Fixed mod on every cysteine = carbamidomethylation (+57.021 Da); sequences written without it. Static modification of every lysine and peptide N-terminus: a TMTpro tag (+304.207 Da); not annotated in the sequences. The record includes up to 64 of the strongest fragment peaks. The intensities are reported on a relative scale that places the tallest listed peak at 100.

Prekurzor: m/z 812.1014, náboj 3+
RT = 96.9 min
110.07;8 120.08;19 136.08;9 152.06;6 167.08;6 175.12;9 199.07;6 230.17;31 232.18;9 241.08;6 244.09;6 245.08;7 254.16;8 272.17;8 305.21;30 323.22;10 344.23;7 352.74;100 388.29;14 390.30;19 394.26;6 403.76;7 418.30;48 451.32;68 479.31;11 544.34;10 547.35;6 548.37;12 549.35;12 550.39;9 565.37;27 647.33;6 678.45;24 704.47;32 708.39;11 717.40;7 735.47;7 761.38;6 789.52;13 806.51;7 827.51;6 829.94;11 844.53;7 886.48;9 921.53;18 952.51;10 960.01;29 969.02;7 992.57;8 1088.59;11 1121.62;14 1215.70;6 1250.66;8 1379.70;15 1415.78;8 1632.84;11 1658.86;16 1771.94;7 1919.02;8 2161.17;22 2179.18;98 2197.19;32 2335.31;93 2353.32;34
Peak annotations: {"451.32": "y1", "704.47": "y3", "352.74": "y3++", "418.30": "b1", "565.37": "b2", "678.45": "b3", "735.47": "b4", "806.51": "b5", "921.53": "b6", "992.57": "b7", "1121.62": "b8", "1250.66": "b9", "1379.70": "b10", "344.23": "y3-NH3++", "394.26": "y4-H3PO4++", "844.53": "y5-H3PO4", "479.31": "y6-H3PO4++", "1215.70": "y8-H3PO4", "1415.78": "y10-H3PO4", "708.39": "y10-H3PO4++", "1658.86": "y13-H3PO4", "829.94": "y13-H3PO4++", "1771.94": "y14-H3PO4", "886.48": "y14-H3PO4++", "1919.02": "y15-H3PO4", "960.01": "y15-H3PO4++", "1632.84": "b13-H3PO4", "390.30": "a1", "244.09": "int. GAD", "254.16": "int. PR", "120.08": "Imm-F", "305.21": "tag ion"}
Possible peptides:
- IFLGADAEEEIGT(ph)PRK: firm
Molecular formula: C93[13C]14H175N22[15N]4O35P
Monoisotopic mass: 2433.2802 Da
Mass error: +0.9 ppm
Cleavages seen: 12 of 15
Protein match: Retinoblastoma-like protein 1 (Rbl1, Q64701)
Residues: 320-335
Organism: Mus musculus
Order taken from the database: I11-T13, P14-R15

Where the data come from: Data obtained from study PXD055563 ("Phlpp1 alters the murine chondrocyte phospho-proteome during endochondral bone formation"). Biological source: Mus musculus. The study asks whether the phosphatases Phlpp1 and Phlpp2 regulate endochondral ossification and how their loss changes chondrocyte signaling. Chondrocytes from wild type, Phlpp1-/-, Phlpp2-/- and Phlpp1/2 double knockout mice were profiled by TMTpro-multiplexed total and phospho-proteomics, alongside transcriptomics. The sample: material: chondrocytes; extract: phosphopeptide enriched (Fe-NTA); fraction: 03. Peptides were produced with trypsin as the protease. Acquisition was done on Orbitrap Fusion Lumos.